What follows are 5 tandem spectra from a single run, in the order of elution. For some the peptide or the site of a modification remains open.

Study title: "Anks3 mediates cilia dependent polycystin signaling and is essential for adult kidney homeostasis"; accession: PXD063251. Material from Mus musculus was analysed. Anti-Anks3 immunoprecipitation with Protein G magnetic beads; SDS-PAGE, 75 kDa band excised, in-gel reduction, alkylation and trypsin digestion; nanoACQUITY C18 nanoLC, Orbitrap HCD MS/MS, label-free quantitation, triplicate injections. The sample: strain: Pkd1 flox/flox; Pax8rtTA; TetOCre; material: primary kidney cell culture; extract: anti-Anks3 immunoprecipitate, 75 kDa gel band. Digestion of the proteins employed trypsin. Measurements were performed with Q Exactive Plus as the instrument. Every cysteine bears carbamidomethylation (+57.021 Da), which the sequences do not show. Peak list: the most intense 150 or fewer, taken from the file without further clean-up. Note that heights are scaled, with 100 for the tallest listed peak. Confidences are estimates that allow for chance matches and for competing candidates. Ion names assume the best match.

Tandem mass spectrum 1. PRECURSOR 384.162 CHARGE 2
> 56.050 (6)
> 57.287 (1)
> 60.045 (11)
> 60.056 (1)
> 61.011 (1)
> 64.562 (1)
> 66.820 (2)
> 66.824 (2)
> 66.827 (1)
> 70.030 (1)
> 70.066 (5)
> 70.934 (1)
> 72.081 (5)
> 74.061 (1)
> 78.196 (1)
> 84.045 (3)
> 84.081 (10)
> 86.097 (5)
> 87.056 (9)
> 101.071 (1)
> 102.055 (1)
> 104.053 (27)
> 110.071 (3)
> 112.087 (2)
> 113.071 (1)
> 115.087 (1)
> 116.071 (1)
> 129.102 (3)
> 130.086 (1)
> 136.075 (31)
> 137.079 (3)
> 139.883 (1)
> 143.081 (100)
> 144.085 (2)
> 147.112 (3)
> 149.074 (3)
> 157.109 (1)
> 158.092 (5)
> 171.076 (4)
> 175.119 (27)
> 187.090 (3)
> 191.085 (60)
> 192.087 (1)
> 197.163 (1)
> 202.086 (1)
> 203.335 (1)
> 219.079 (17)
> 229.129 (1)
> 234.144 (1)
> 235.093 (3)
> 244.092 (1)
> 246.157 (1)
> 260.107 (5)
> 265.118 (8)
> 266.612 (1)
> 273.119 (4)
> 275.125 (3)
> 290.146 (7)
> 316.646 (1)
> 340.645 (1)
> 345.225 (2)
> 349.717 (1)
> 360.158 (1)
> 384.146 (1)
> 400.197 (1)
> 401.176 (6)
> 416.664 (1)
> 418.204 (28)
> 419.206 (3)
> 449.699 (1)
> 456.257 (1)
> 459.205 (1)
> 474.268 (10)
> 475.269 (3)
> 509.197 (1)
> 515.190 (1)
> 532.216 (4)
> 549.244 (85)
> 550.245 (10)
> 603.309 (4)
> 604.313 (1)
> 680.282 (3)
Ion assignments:
104.053  immonium M
112.087  immonium R-NH3
157.109  y1-H2O
158.092  y1-NH3
175.119  y1
191.085  a2
192.087  a2 isotope
219.079  b2
244.092  int DAG
266.612  y5-NH3++
275.125  y5++
400.197  y4-H2O
401.176  y4-NH3
418.204  y4
419.206  y4 isotope
532.216  y5-NH3
549.244  y5
550.245  y5 isotope
Proposed peptide: M[+15.9949]AMDAGR, probability 25%

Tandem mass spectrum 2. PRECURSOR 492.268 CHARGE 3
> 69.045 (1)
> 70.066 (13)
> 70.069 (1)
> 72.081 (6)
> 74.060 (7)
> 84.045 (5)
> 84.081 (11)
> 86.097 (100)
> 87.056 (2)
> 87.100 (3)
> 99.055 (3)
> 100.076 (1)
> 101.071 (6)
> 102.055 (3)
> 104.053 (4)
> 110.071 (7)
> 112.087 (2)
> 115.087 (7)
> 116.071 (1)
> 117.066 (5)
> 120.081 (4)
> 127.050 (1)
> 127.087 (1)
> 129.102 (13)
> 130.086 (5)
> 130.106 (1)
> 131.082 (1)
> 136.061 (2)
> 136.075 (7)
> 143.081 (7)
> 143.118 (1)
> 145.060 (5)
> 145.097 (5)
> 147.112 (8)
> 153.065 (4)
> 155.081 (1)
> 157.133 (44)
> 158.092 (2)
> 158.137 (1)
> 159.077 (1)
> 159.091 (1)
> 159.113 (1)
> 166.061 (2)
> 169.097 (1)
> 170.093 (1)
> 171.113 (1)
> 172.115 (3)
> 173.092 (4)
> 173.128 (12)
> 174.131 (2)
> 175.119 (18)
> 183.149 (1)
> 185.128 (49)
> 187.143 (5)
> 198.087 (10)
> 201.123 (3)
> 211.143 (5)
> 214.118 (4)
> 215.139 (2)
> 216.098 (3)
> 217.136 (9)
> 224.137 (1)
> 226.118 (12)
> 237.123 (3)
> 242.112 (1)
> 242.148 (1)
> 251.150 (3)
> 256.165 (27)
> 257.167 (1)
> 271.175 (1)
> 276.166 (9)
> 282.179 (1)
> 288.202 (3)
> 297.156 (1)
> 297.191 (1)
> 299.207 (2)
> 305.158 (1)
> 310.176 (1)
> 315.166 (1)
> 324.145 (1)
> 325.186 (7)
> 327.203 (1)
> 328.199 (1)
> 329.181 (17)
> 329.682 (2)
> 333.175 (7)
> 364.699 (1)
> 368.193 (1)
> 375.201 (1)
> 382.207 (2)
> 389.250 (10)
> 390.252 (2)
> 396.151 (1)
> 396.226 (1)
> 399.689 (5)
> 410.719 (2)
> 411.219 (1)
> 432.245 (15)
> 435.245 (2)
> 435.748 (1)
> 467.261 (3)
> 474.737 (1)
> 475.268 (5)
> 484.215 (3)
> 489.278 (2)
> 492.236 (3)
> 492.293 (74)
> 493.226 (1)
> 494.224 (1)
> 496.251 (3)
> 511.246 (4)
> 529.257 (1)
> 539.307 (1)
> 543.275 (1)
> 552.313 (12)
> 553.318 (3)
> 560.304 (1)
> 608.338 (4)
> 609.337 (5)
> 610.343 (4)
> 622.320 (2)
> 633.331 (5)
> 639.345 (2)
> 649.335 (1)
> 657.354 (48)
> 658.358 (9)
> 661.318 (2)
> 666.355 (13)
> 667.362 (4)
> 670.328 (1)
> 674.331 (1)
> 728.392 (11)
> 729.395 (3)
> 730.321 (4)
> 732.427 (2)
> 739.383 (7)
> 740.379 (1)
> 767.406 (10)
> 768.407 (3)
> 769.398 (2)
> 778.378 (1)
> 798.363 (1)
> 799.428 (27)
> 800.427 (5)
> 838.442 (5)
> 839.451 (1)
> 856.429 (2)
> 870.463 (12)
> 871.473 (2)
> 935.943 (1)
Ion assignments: nothing assigned
Proposed peptide: no confident match

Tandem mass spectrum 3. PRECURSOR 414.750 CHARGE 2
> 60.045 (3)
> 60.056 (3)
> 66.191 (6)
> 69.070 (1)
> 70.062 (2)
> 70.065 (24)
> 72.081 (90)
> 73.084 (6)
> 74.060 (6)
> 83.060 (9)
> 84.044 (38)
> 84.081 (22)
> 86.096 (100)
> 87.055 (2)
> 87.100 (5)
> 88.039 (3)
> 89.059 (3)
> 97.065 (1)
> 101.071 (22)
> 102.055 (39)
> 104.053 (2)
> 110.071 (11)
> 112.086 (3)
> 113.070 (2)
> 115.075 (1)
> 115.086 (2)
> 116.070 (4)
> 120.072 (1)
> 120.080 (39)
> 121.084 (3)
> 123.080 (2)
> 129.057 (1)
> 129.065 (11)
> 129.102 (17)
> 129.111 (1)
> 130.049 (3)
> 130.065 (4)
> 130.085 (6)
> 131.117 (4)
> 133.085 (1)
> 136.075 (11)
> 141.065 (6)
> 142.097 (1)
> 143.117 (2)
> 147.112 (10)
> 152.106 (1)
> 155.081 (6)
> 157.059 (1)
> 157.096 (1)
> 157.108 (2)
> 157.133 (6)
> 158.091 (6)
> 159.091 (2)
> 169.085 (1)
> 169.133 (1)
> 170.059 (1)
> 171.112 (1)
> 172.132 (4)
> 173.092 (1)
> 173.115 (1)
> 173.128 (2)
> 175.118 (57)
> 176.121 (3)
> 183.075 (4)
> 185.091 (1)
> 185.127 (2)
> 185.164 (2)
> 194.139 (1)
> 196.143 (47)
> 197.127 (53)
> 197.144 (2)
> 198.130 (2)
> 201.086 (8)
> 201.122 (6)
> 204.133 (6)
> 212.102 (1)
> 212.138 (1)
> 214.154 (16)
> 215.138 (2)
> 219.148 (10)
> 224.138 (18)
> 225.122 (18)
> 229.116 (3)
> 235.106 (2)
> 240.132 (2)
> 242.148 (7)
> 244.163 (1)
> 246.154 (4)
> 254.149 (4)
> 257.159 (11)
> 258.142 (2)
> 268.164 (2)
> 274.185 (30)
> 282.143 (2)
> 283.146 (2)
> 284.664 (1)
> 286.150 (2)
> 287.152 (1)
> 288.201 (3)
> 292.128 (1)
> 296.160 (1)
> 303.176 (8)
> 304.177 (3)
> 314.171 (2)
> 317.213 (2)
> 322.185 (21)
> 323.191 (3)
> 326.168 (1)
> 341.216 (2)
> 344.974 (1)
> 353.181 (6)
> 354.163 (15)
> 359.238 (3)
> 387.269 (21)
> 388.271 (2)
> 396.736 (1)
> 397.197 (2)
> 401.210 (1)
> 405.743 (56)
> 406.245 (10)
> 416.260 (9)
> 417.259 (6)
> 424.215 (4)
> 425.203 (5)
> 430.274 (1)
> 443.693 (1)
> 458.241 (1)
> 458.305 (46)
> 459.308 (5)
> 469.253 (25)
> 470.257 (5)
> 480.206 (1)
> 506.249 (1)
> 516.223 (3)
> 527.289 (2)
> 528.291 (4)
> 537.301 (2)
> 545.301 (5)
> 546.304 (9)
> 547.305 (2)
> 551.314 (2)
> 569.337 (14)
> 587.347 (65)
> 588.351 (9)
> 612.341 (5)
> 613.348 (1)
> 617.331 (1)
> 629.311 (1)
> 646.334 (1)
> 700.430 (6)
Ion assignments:
72.081  immonium V
73.084  immonium V isotope
84.044  immonium E-H2O
86.096  immonium L/I
87.100  immonium L/I isotope
101.071  a1
102.055  immonium E
112.086  immonium R-NH3
129.111  immonium R
157.108  y1-H2O
157.133  int AI-CO
158.091  y1-NH3
173.092  int EA-CO
175.118  y1
176.121  y1 isotope
183.075  int EA-H2O
185.127  int AI
201.086  int EA
214.154  a2
224.138  b2-H2O
225.122  b2-NH3
242.148  b2
257.159  y2-NH3
274.185  y2
296.160  int LEA-H2O
314.171  int LEA
353.181  b3-H2O
354.163  b3-NH3
387.269  y3
388.271  y3 isotope
405.743  parent-H2O++
406.245  parent-H2O++ isotope
424.215  b4-H2O
425.203  b4-NH3
458.305  y4
459.308  y4 isotope
537.301  b5-H2O
569.337  y5-H2O
587.347  y5
588.351  y5 isotope
700.430  y6
Proposed peptide: QLEAIVR, probability 98%
Mods: none
Chemical formula: C36H65N11O11
Theoretical neutral mass: 827.4865 Da
From protein: DNA replication licensing factor MCM5 (Mcm5, P49718)
Organism: Mus musculus

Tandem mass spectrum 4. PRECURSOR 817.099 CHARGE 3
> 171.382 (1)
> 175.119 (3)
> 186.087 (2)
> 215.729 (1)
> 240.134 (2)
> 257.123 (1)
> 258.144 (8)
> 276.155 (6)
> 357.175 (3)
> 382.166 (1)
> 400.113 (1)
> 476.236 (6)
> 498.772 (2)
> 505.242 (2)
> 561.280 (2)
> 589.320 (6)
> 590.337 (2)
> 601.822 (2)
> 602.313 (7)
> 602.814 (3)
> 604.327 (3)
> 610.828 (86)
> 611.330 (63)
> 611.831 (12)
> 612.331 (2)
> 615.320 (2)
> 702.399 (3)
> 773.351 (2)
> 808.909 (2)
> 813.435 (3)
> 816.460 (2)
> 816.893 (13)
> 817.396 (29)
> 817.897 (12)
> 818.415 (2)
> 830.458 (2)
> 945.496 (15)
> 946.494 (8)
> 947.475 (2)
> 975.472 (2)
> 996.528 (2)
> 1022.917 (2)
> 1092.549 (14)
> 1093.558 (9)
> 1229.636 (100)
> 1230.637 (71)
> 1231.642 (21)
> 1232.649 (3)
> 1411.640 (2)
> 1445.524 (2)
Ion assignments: nothing assigned
Proposed peptide: unidentified

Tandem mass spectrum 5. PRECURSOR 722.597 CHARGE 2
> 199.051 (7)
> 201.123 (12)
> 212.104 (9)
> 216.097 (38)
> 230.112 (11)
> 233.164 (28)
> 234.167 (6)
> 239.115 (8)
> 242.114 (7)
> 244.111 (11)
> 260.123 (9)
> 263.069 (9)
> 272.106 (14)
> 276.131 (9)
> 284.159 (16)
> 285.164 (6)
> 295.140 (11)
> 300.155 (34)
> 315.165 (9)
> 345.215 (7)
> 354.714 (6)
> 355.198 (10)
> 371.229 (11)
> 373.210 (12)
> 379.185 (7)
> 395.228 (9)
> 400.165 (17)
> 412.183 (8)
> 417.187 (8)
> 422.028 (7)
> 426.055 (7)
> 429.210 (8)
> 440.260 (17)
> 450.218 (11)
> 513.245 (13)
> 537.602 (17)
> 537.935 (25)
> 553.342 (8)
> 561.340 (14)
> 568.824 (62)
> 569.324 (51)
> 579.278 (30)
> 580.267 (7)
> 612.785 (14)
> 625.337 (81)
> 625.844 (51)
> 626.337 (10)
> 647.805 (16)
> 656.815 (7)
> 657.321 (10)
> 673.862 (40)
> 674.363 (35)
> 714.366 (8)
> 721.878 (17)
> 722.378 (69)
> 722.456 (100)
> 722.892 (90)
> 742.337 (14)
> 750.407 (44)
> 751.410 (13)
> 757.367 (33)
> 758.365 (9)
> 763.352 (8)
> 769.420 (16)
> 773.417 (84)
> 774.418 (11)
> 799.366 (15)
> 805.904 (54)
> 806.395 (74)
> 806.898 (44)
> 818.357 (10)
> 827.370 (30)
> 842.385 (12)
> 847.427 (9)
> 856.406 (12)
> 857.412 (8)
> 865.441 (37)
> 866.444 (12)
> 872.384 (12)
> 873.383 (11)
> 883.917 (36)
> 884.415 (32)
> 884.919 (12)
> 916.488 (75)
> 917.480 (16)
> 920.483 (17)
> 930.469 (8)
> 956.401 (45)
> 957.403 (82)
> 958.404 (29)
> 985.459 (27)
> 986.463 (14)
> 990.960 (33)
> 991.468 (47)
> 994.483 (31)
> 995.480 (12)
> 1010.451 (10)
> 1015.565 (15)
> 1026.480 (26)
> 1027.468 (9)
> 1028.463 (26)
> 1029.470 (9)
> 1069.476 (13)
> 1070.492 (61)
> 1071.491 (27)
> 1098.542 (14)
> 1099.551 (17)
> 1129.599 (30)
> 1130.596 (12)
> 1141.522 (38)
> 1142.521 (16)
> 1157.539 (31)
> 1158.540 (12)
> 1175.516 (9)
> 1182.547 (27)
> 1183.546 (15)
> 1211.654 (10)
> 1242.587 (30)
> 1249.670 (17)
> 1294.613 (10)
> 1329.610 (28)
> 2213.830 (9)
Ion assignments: nothing assigned
Proposed peptide: no confident match
Part of the spectrum fits: TNVNVFSELPAPR, 2+, precursor 722.38. Ions: b2 216.097, b3 315.165, b4 429.210, y4 440.260, y5 553.342, y7 769.420, y8 916.488, y10 1129.599